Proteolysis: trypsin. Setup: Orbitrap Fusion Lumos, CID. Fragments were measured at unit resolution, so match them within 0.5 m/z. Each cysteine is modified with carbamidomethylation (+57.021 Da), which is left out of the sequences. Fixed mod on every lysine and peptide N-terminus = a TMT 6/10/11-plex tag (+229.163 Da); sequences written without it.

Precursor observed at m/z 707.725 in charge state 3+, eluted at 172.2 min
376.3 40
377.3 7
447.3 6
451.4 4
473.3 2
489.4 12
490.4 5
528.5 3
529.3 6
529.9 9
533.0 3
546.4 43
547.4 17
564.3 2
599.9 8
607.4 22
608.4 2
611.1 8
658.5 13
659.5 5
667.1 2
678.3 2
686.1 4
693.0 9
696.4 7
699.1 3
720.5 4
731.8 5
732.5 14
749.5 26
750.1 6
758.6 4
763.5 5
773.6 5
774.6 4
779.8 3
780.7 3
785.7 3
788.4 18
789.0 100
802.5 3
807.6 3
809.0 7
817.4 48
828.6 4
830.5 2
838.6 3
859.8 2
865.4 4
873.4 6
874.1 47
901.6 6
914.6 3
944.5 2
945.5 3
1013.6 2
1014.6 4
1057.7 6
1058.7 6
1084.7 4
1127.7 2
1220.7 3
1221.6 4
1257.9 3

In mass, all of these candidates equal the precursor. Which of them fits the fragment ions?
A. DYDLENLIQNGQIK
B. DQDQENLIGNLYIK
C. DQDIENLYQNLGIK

Choice C, DQDIENLYQNLGIK.

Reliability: almost certain, 99%
Assignments:
  376.3 y1
  377.3 y1 iso1
  451.4 y6++
  473.3 b2
  489.4 y2
  490.4 y2 iso1
  533.0 y7++
  546.4 y3
  547.4 y3 iso1
  611.1 b8++
  773.6 y5
  788.4 b11++
  830.5 b5
  901.6 y6
  944.5 b6
  1057.7 b7
  1220.7 b8